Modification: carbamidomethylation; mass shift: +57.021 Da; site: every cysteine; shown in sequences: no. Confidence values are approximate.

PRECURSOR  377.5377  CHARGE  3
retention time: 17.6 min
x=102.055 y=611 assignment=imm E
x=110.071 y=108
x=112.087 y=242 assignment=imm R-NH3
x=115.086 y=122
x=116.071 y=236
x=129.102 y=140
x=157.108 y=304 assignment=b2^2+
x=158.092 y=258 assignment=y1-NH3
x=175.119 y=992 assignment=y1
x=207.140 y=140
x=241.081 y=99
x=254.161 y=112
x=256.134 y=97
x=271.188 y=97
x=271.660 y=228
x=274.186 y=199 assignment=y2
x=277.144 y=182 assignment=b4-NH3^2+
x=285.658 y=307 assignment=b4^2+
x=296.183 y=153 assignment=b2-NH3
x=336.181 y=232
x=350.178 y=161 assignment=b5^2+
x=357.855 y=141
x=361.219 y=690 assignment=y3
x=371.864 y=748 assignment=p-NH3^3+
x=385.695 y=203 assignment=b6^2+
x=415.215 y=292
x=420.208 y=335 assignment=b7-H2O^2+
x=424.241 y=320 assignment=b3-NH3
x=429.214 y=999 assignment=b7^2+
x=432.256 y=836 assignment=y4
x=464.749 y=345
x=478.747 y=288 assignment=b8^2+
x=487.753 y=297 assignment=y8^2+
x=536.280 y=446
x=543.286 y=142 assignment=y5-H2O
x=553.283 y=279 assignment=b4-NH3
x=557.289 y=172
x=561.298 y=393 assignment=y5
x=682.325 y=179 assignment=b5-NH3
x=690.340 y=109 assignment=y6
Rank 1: RRQEEASVR, 0.99
PTMs: none; Chemical formula: C44H79N19O16; Mass error: -3.5 ppm; Cleavages seen: 8 of 8

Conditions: Species: Homo sapiens. The proteins had been digested by trypsin. These are HCD spectra.